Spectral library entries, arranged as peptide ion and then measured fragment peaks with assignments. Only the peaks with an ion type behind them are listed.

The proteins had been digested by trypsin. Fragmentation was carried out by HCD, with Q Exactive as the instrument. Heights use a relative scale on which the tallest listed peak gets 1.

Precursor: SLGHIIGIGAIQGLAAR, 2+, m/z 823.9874
175.119 : 0.43 (y1), 228.134 : 0.19 (int(GIG)), 242.150 : 0.11 (int(IGA)), 308.171 : 0.13 (int(LGH))
367.207 : 0.25 (a4), 395.203 : 0.78 (b4), 480.293 : 0.34 (a5), 508.288 : 0.84 (b5)
621.372 : 0.48 (b6), 678.395 : 0.20 (b7), 695.426 : 0.11 (y14^2+), 723.931 : 0.13 (y15^2+)
791.478 : 0.24 (b8), 856.500 : 0.60 (y9), 969.587 : 0.18 (y10), 1026.606 : 1.00 (y11)
1139.688 : 0.99 (y12), 1252.783 : 0.30 (y13)
Probability: 99%

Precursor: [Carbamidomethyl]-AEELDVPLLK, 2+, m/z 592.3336
84.045 : 0.25 (imm(E-H2O)), 84.081 : 0.17 (imm(K-NH3)), 86.097 : 1.00 (imm(L/I)), 101.071 : 0.63 (a1)
102.055 : 0.31 (imm(E)), 129.102 : 0.28 (y1-H2O), 130.086 : 0.13 (y1-NH3), 147.113 : 0.23 (y1)
230.113 : 0.51 (a2), 258.108 : 0.33 (b2), 260.197 : 0.09 (y2), 324.227 : 0.07 (int(PLL))
387.150 : 0.16 (b3), 470.333 : 0.41 (y4), 569.402 : 0.16 (y5), 684.430 : 0.17 (y6)
797.513 : 0.19 (y7), 926.558 : 0.31 (y8), 1055.596 : 0.08 (y9)
Probability: 85%

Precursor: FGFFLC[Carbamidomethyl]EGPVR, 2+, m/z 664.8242
120.081 : 1.00 (imm(F)), 175.119 : 0.28 (y1), 205.097 : 0.16 (b2), 254.149 : 0.46 (int(GPV))
352.165 : 0.28 (b3), 428.261 : 0.20 (y4), 557.305 : 0.13 (y5), 717.328 : 0.42 (y6)
830.417 : 0.42 (y7), 977.484 : 0.31 (y8), 1181.577 : 0.06 (y10)
Probability: 99%

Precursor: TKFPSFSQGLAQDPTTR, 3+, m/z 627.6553
175.119 : 0.19 (y1), 230.150 : 0.17 (b2), 350.174 : 0.06 (y6-H2O^2+), 377.218 : 0.15 (b3)
474.267 : 1.00 (b4), 589.293 : 0.32 (y5), 700.322 : 0.08 (y6-NH3), 717.352 : 0.44 (y6)
788.390 : 0.62 (y7), 826.402 : 0.06 (y15^2+), 958.496 : 0.22 (y9), 980.483 : 0.18 (b9)
1093.560 : 0.06 (b10)
Probability: 99%